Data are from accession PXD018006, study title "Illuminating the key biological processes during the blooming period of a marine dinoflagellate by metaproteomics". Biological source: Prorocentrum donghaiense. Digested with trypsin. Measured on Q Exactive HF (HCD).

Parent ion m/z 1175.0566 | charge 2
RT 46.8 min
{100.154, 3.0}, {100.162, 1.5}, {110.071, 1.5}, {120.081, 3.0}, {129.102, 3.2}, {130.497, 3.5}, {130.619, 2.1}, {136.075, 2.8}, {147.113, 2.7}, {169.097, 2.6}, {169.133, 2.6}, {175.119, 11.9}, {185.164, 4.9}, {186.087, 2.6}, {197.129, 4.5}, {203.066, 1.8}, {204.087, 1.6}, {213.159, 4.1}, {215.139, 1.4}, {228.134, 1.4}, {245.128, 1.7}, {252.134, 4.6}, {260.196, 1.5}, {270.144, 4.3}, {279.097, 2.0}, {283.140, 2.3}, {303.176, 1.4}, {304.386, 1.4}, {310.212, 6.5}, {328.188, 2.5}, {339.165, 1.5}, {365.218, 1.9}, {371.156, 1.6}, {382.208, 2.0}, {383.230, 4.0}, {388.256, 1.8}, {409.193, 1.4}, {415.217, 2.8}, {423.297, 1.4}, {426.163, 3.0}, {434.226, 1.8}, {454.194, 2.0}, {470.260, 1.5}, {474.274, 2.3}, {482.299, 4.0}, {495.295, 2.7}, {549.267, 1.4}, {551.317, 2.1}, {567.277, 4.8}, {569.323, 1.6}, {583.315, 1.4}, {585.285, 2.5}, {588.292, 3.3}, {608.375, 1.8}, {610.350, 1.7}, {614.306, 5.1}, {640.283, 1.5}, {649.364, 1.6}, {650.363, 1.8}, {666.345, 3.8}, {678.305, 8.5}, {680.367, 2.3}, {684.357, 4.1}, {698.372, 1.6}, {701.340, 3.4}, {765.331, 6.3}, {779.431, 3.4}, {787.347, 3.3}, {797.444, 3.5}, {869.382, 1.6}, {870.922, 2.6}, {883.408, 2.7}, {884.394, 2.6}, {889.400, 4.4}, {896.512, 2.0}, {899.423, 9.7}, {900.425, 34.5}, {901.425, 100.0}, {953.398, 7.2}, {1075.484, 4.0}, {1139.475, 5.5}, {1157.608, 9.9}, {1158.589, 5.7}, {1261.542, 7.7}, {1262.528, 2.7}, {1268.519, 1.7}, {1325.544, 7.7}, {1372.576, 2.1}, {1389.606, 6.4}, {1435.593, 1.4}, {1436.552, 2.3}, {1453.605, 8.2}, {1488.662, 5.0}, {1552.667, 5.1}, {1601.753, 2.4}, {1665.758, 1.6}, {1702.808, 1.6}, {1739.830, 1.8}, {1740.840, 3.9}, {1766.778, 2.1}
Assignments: y1+ 175.119, a2+ 185.164, b2+ 213.159, int PAT-H2O 252.134, int PAT 270.144, y2+ 303.176, b3+ 328.188, int DSPA 371.156, int PATL 383.230, b4+ 415.217, y3+ 434.226, int PATLV 482.299, b6+ 583.315, y5-CH4SO+ 614.306, b7-H2O+ 666.345, y5+ 678.305, b7+ 684.357, y6-CH4SO+ 701.340, y6+ 765.331, b8-H2O+ 779.431, b8+ 797.444, y8-CH4SO+ 889.400, b9+ 896.512, y8+ 953.398, y9-CH4SO+ 1075.484, y9+ 1139.475, y11-CH4SO+ 1261.542, y10+ 1268.519, y11+ 1325.544, y12-CH4SO+ 1389.606, y12-H2O+ 1435.593, y12-NH3+ 1436.552, y12+ 1453.605, y13-CH4SO+ 1488.662, y13+ 1552.667, y14-CH4SO+ 1601.753, y14+ 1665.758, y15-CH4SO+ 1702.808, y15+ 1766.778
Peptide candidates:
#1 LVDSPATLVQGEWGMSPM(ox)MQR, probability 75%
#2 LVDSPATLVQGEWGMSPMM(ox)QR, probability 20%
Localization is not certain.
Neutral mass: 2348.099 Da